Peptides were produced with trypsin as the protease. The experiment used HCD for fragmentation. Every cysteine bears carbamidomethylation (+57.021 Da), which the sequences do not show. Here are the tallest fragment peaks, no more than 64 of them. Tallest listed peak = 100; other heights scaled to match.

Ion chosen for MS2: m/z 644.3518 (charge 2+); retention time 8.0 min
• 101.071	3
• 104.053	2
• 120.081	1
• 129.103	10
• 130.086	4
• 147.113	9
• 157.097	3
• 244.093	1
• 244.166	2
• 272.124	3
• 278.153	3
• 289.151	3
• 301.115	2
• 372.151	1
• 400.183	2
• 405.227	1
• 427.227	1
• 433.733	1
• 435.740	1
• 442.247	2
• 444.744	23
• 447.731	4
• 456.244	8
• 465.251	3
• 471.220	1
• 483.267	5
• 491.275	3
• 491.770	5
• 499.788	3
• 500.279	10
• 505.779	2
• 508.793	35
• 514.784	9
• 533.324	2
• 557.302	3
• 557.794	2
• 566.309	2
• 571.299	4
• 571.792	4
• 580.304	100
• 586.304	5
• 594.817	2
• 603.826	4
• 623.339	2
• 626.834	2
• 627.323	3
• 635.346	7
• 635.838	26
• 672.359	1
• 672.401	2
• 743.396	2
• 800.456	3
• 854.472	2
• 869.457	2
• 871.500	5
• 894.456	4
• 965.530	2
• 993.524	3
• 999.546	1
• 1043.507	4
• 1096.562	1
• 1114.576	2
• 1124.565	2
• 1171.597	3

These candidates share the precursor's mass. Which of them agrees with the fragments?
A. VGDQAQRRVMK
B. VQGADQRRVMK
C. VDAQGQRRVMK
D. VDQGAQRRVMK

The answer is A. Matching the b and y ions to the spectrum gives 13 for A, 8 for B, 8 for C and 9 for D.

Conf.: 99%
Annotated peaks:
101.07	imm. Q
104.05	imm. M
129.10	a2
130.09	y1-NH3
147.11	y1
157.10	b2
244.09	int(DQ)
272.12	b3
278.15	y2
301.12	int(GDQ)
372.15	int(GDQA)
400.18	b4
447.73	b8-NH3^2
456.24	b8^2
471.22	b5
500.28	y8-NH3^2
505.78	b9^2
508.79	y8^2
533.32	y4
557.30	y9-H2O^2
557.79	y9-NH3^2
566.31	y9^2
571.30	b10^2
586.30	y10-NH3^2
594.82	y10^2
635.35	prec-H2O^2
635.84	prec-NH3^2
672.40	y5-NH3
800.46	y6-NH3
871.50	y7-NH3
894.46	b8-NH3
993.52	b9-NH3
999.55	y8-NH3
1114.58	y9-NH3
1124.57	b10-NH3
1171.60	y10-NH3